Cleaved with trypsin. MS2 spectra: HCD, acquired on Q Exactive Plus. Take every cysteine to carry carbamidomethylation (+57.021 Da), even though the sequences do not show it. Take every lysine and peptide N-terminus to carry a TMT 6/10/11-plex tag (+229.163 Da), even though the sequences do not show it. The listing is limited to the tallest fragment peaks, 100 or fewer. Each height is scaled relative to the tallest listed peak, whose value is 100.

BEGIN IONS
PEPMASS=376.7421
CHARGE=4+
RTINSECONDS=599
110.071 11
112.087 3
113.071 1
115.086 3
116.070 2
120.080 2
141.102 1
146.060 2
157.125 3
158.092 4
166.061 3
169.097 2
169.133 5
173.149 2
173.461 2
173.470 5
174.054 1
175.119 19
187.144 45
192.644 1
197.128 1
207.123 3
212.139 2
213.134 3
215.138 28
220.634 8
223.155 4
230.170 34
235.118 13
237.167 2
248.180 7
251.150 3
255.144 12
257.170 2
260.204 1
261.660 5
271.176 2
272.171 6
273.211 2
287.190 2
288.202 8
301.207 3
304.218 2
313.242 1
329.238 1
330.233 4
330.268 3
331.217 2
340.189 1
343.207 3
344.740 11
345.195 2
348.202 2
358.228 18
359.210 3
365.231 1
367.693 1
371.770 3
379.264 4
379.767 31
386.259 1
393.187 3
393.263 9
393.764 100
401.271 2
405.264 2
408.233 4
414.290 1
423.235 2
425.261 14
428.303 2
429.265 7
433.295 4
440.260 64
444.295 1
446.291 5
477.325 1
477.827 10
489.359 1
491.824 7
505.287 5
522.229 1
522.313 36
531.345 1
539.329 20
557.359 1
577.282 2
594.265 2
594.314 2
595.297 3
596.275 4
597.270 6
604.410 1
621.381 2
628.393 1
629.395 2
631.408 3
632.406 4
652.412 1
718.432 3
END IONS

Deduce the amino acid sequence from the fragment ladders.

Given a precursor m/z of 376.7421 and a charge of 4+, the neutral mass equals 1502.939 Da.

In the y series, reading runs from the C-terminus and begins at water plus a proton (19.018):
y1 175.119: +156.101 = R
y2 288.202: +113.083 = L/I
y3 425.261: +137.059 = H
y4 522.313: +97.052 = P
y5 621.381: +99.068 = V
y6 718.432: +97.051 = P
Going from the last y ion to the whole peptide (MH+): 785.51 = a gap that this step does not resolve

Starting from a proton (1.007), the b series reads from the N-terminus:
b1 287.190: +286.183 = G with the terminal +229.16
b2 358.228: +71.038 = A
b3 429.265: +71.037 = A

b 429.265 plus y 718.432 differs from the neutral mass plus two protons by 357.26 = K(+229.16)

So the match is GAAKPVPHIR, and its mass works out to 1502.945 Da. These steps cannot tell L from I.

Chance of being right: 99%
Peak labels: {"imm H": 110.071, "imm R-NH3": 112.087, "y1-NH3": 158.092, "y1": 175.119, "y3++": 213.134, "whole tag": 230.170, "y4++": 261.660, "y2-NH3": 271.176, "b1": 287.190, "y2": 288.202, "a2": 330.233, "internal PHI": 348.202, "b2": 358.228, "b4++": 393.764, "a3": 401.271, "y3-NH3": 408.233, "y3": 425.261, "b3": 429.265, "b6++": 491.824, "y4-NH3": 505.287, "y4": 522.313, "b7-H2O++": 531.345, "y5": 621.381, "y6": 718.432}